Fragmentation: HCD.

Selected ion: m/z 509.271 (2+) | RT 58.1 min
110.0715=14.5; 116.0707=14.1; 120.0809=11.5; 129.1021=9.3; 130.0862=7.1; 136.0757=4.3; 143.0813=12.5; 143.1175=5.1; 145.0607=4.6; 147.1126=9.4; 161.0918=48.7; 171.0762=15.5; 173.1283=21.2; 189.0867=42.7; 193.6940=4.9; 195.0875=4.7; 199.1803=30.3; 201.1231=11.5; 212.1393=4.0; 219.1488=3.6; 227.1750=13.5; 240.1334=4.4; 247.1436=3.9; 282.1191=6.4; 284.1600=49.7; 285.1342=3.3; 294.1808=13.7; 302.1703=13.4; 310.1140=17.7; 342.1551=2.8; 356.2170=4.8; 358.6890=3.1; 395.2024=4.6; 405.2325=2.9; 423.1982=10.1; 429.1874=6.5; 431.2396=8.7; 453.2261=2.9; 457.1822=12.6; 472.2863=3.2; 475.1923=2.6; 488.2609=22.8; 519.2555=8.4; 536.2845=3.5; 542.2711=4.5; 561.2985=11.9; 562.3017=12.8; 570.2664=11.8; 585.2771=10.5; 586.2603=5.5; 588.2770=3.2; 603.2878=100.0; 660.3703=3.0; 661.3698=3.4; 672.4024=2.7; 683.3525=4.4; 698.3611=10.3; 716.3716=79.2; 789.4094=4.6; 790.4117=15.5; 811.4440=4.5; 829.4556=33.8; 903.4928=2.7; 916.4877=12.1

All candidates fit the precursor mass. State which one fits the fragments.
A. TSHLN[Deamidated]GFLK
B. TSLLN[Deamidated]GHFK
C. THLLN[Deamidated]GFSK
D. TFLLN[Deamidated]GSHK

B, sequence TSLLN[Deamidated]GHFK. Per candidate, the matched b and y ions number 4 for A, 11 for B, 2 for C and 2 for D.

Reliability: firm
Peak annotations: imm H (110.0715), imm F (120.0809), y1-H2O (129.1021), y1-NH3 (130.0862), y1 (147.1126), a2 (161.0918), b2-H2O (171.0762), int. SL-CO (173.1283), b2 (189.0867), int. GH (195.0875), int. LL-CO (199.1803), int. SL (201.1231), int. LL (227.1750), b3-H2O (284.1600), int. HF (285.1342), y2 (294.1808), b3 (302.1703), int. N[Deamidated]GH (310.1140), int. GHF (342.1551), y6++ (358.6890), int. LN[Deamidated]GH (423.1982), y3 (431.2396), int. N[Deamidated]GHF (457.1822), y4 (488.2609), y5-NH3 (586.2603), y5 (603.2878), y6 (716.3716), y7 (829.4556), y8 (916.4877)